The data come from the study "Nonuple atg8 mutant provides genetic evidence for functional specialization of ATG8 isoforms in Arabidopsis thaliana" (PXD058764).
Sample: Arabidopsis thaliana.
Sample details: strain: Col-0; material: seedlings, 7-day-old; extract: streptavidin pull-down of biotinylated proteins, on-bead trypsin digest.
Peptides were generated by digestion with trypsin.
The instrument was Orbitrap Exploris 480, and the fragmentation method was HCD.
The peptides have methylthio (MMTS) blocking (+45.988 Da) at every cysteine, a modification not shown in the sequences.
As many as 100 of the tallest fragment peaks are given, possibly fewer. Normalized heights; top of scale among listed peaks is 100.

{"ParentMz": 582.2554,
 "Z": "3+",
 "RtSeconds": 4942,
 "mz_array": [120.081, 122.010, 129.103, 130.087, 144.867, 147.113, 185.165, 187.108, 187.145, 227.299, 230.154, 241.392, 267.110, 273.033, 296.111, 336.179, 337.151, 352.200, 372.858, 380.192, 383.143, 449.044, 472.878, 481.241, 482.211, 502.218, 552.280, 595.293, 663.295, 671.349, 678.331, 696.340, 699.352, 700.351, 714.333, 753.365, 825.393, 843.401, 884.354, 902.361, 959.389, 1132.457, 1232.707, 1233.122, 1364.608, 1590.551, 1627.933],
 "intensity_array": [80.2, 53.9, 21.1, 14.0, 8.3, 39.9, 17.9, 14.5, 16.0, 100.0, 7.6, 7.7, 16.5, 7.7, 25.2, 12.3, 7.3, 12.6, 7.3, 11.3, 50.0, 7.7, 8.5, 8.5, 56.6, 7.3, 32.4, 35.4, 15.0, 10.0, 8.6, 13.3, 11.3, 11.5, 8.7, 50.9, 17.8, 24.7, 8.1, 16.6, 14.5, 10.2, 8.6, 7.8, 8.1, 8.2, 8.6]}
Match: TLHEAFSGCGTIVSCK 99%
Formula: C72H117N19O23S4; Mass error: -0.5 ppm; Intensity explained: 65%; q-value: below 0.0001; Stretches of unproven order: T1-H3
Fragment annotation: imm F (120.08), y4 (482.21), y7 (753.37), y3 (383.14), y1 (147.11), y5 (595.29), b5 (552.28), y2 (296.11), b8 (843.40), y1-H2O (129.10), b8-H2O (825.39), y8 (902.36), int(HE) (267.11), a2 (187.15), y9 (959.39), int(VS) (187.11), y1-NH3 (130.09), y6 (696.34), b3 (352.20), int(LHE) (380.19), b6 (699.35), b11-H2O (1132.46), a6 (671.35), y6-H2O (678.33), b4 (481.24), y8-H2O (884.35)